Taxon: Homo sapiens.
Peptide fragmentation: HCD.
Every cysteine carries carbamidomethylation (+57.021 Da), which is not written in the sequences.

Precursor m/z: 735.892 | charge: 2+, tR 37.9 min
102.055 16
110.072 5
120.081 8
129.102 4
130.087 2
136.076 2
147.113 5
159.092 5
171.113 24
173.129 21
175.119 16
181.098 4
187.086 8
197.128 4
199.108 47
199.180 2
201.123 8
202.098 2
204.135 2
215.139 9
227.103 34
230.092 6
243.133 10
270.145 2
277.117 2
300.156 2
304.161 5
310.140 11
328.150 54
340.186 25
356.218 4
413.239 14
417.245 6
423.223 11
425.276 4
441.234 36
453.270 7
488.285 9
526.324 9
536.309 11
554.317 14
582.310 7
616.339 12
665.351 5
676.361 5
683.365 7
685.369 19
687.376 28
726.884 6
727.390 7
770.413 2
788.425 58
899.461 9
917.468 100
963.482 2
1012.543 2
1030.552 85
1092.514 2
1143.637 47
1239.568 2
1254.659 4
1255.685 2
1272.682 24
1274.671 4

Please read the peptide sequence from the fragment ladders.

Precursor (2+) at m/z 735.892: neutral mass 1469.769 Da.

With water plus a proton (19.018) as the starting point, the y ladder from the C-terminus reads:
y1 175.119: +156.101 = R
y2 304.161: +129.042 = E
y3 417.245: +113.084 = L/I
y4 488.285: +71.040 = A
y5 616.339: +128.054 = Q
y6 687.376: +71.037 = A
y7 788.425: +101.049 = T
y8 917.468: +129.043 = E
y9 1030.552: +113.084 = L/I
y10 1143.637: +113.085 = L/I
y11 1272.682: +129.045 = E
Gap between the last y ion and the whole peptide (MH+): 198.09 = a gap that fits P + T (order open)

b ions, from the N-terminus, starting at a proton (1.007):
b2 199.108: +198.101 = a gap that fits P + T (order open)
b3 328.150: +129.042 = E
b4 441.234: +113.084 = L/I
b5 554.317: +113.083 = L/I
b6 683.365: +129.048 = E

Reading, N- to C-terminus: (198.101 Da)ELLETAQALER (unresolved stretches are given as masses). I and L are not distinguished.

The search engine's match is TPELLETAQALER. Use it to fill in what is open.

198.101 = TP (calculated 198.100)
Calculated mass 1469.773 Da; observed 1469.769 Da.

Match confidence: near certain, 99%
Fragment matches: 175.119 is y1 +R, 304.161 is y2 +E, 417.245 is y3 +L, 488.285 is y4 +A, 616.339 is y5 +Q, 687.376 is y6 +A, 788.425 is y7 +T, 917.468 is y8 +E, 1030.552 is y9 +L, 1143.637 is y10 +L, 1272.682 is y11 +E, 685.369 is y12^2+ +P, 199.108 is b2 +TP, 328.150 is b3 +E, 441.234 is b4 +L, 554.317 is b5 +L, 683.365 is b6 +E, 770.413 is y7-18, 899.461 is y8-18, 1012.543 is y9-18, 1254.659 is y11-18, 676.361 is y12-18^2+, 181.098 is b2-18, 310.140 is b3-18, 423.223 is b4-18, 536.309 is b5-18, 665.351 is b6-18, 171.113 is a2, 300.156 is a3, 413.239 is a4, 526.324 is a5, 726.884 is p-18^2+, 215.139 is internal-EL-28, 227.103 is internal-PE, 243.133 is internal-EL, 340.186 is internal-PEL, 356.218 is internal-ELL, 453.270 is internal-PELL, 582.310 is internal-PELLE, 102.055 is E immonium, 727.390 is p-18^2+ isotope